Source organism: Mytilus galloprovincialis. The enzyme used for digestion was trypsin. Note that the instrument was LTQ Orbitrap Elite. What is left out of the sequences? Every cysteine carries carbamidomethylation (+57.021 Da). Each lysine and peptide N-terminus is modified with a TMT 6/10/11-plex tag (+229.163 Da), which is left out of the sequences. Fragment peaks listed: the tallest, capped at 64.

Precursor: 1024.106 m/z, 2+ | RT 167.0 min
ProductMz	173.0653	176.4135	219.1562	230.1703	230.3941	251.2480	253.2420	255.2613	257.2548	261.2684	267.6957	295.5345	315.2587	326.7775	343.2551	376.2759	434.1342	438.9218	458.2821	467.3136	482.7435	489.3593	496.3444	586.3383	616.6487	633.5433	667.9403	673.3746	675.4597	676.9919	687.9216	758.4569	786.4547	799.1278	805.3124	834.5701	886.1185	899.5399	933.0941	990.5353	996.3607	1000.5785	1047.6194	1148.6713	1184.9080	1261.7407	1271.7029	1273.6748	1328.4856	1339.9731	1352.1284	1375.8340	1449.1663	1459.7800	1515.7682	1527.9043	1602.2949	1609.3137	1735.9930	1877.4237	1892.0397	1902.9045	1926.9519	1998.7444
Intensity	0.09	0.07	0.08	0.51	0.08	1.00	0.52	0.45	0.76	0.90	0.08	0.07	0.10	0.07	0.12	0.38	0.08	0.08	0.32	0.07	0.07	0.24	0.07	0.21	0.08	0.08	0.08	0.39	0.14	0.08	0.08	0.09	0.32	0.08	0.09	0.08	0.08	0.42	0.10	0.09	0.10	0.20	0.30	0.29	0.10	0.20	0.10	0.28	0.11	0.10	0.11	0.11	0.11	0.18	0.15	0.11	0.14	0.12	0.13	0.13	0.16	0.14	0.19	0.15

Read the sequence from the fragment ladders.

The precursor ion at m/z 1024.106 carries charge 2+, so its neutral mass is 2046.197 Da.

y ladder, read from the C-terminal end, beginning with water plus a proton (19.018):
y1 376.2759: +357.2581 = K(+229.16)
y2 489.3593: +113.0834 = L/I
y4 675.4597: +186.1004 = perhaps S + V (order unknown)
y 1047.6194: +372.1597 = perhaps W + W
y 1148.6713: +101.0519 = T
y 1261.7407: +113.0694 = L/I
End of the y ladder to MH+: 785.46 = an unassigned stretch

b ions in order from the N-terminus, measured from a proton (1.007):
b1 343.2551: +342.2478 = L/I with the terminal +229.16
b2 458.2821: +115.0270 = D
b3 586.3383: +128.0562 = Q
b4 673.3746: +87.0363 = S
b5 786.4547: +113.0801 = L/I
b6 899.5399: +113.0852 = L/I
b7 1000.5785: +101.0386 = T
b 1273.6748: +273.0963 = perhaps C(+57.02) + L/I, or S + W (order unknown)
b 1459.7800: +186.1052 = perhaps S + V (order unknown)
Taking water and the last b ion from MH+ leaves 569.41 = an unassigned stretch

Across the two ladders, b 1273.6748 to the complement of y 675.4597: 99.08 = V
Across the two ladders, b 1459.7800 to the complement of y 675.4597: 87.03 = S
Across the two ladders, b 1459.7800 to the complement of y 489.3593: 99.07 = V

The steps fix LDQSLLT<273.0963>VSVLK, where a mass stands for residues that they leave open. Leu and Ile weigh the same, so both are written L.

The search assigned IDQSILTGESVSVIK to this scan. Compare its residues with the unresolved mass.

GES weighs 273.096, for the gap of 273.0963.
Total: 2046.198 Da calculated, 2046.197 Da from the precursor.

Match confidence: near certain, 99%
Ions assigned: 230.1703 intact tag | 899.5399 b6 | 673.3746 b4 | 376.2759 y1 | 458.2821 b2 | 786.4547 b5 | 1047.6194 y8 | 1148.6713 y9 | 1273.6748 b10 | 489.3593 y2 | 586.3383 b3 | 1000.5785 b7 | 1261.7407 y10 | 1459.7800 b12 | 675.4597 y4 | 343.2551 b1 | 315.2587 a1 | 758.4569 a5 | 687.9216 y11++